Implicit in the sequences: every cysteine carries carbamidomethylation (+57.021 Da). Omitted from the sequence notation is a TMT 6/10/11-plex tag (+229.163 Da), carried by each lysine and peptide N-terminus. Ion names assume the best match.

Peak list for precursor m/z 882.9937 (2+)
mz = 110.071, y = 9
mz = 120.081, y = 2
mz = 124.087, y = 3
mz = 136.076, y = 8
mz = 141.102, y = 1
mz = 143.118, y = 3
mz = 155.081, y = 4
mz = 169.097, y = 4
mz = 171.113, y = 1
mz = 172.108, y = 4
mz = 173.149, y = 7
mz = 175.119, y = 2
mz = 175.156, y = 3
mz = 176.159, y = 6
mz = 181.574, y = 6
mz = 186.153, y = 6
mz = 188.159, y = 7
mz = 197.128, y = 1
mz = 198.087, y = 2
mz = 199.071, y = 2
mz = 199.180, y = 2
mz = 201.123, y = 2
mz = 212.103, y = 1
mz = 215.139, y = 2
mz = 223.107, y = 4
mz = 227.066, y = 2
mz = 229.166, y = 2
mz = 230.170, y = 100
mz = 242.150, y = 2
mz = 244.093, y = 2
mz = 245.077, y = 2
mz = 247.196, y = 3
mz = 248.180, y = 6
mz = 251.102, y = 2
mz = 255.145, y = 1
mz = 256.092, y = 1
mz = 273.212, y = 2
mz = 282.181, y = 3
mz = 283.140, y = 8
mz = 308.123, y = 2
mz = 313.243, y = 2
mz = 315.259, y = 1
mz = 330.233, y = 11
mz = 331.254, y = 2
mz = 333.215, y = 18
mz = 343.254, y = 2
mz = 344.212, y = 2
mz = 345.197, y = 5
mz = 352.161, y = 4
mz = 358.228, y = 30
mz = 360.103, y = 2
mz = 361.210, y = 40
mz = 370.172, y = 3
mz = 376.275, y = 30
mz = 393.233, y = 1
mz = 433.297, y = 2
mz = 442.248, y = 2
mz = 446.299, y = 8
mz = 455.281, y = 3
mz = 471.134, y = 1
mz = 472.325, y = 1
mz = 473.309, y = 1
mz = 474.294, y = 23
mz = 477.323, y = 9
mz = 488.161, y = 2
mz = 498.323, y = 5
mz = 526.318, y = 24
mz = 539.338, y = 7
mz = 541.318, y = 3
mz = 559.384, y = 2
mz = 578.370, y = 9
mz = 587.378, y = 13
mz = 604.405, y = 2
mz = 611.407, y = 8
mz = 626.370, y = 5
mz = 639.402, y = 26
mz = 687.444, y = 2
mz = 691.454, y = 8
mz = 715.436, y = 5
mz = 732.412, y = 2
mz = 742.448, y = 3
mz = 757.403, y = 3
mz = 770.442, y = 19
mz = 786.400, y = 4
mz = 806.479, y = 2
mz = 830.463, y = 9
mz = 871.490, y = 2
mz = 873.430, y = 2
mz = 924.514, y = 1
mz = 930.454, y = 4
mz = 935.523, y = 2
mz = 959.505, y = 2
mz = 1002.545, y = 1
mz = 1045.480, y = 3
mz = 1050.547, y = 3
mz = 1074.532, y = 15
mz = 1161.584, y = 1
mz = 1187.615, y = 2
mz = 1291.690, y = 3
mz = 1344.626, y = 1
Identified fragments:
* 376.275 = y1+ +K
* 477.323 = y2+ +T
* 578.370 = y3+ +T
* 691.454 = y4+ +I
* 806.479 = y5+ +D
* 935.523 = y6+ +E
* 1050.547 = y7+ +D
* 1291.690 = y9+ +LQ
* 361.210 = b1+ +M
* 474.294 = b2+ +I
* 587.378 = b3+ +L
* 715.436 = b4+ +Q
* 830.463 = b5+ +D
* 959.505 = b6+ +E
* 1074.532 = b7+ +D
* 1187.615 = b8+ +I
* 1161.584 = y8-NH3+
* 333.215 = a1+
* 446.299 = a2+
* 559.384 = a3+
* 687.444 = a4+
* 360.103 = internal DED
* 488.161 = internal QDED
* 230.170 = tag ion
Hits: {"MILQDEDITTK": "99%"}
Chemical formula: C71[13C]8H135N15[15N]2O25S
Error: -0.9 ppm
Matched intensity: 48%
Cleavages seen: 10 of 10
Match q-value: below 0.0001
Observed mass: 1763.973 Da
Order not shown by the fragments: none

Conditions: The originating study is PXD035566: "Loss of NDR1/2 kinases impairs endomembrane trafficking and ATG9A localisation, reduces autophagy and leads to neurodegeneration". The material is from Mus musculus. Conditions of this sample: strain: C57BL/6J background; material: hippocampus; time: postnatal day 20; extract: total proteome (phospho-enrichment flow-through), high-pH reversed-phase fraction; tmt mix: 5 control and 5 Ndr1/2 double knockout hippocampi; fraction: high-pH fraction 4. Digestion protease: trypsin. Mass spectrometer Orbitrap Eclipse, fragmentation HCD.